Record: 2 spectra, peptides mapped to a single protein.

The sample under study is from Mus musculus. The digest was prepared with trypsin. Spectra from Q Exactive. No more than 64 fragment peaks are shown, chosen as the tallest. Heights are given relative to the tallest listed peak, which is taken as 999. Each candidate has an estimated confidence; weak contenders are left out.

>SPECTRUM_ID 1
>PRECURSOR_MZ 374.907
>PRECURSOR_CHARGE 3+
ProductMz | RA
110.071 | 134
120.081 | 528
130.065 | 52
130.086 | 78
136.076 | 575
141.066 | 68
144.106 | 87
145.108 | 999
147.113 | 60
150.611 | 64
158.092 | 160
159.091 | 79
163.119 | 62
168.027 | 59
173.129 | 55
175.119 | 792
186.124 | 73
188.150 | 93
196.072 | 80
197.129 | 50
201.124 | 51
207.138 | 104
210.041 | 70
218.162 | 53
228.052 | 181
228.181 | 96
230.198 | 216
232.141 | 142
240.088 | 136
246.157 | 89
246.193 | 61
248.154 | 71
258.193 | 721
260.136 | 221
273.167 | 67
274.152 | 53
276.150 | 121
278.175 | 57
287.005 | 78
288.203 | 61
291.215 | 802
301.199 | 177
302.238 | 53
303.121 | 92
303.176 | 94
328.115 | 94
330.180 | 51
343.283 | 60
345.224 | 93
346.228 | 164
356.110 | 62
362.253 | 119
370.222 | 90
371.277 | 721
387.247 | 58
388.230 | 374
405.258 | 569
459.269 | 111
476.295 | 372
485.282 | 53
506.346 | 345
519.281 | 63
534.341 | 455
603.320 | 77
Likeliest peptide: (+144.10)-IIYIANK(+144.10) (confidence 98%)
Explained peaks:
291.22	y1+
405.26	y2+
476.30	y3+
258.19	b1+
371.28	b2+
534.34	b3+
387.25	y2-H2O+
388.23	y2-NH3+
459.27	y3-NH3+
230.20	a1+
343.28	a2+
506.35	a3+
136.08	immonium Y
145.11	intact tag

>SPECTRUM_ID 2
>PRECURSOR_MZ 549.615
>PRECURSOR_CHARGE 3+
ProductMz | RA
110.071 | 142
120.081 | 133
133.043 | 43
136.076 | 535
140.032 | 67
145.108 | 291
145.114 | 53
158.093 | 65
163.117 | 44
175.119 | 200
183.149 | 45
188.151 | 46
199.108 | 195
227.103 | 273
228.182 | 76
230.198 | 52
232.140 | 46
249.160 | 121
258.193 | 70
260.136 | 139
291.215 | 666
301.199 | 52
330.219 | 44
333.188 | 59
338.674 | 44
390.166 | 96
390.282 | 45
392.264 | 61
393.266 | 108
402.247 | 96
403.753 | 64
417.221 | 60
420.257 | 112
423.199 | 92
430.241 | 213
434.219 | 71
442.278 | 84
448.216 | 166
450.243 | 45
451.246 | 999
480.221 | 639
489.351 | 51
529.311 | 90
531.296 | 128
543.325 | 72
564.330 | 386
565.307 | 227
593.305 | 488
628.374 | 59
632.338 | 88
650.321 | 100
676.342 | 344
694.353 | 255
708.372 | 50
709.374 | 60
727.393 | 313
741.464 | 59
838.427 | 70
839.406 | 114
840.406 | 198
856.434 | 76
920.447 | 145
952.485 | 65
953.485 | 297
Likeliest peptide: (+144.10)-DYGITPEYIC(+57.02)K(+144.10) (confidence 99%)
Explained peaks:
291.22	y1+
451.25	y2+
564.33	y3+
727.39	y4+
856.43	y5+
953.49	y6+
260.14	b1+
423.20	b2+
480.22	b3+
593.31	b4+
694.35	b5+
920.45	b7+
434.22	y2-NH3+
838.43	y5-H2O+
839.41	y5-NH3+
676.34	b5-H2O+
232.14	a1+
565.31	a4+
199.11	int(TP)
227.10	int(PE)
390.17	int(PEY)
133.04	immonium C(cam)
136.08	immonium Y
145.11	intact tag

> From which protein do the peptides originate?
Enkurin (Enkur, Q6SP97).

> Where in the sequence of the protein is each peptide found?
DYGITPEYICK (150-160), IIYIANK (249-255).

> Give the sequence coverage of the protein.
A total of 18 of 255 residues (7%).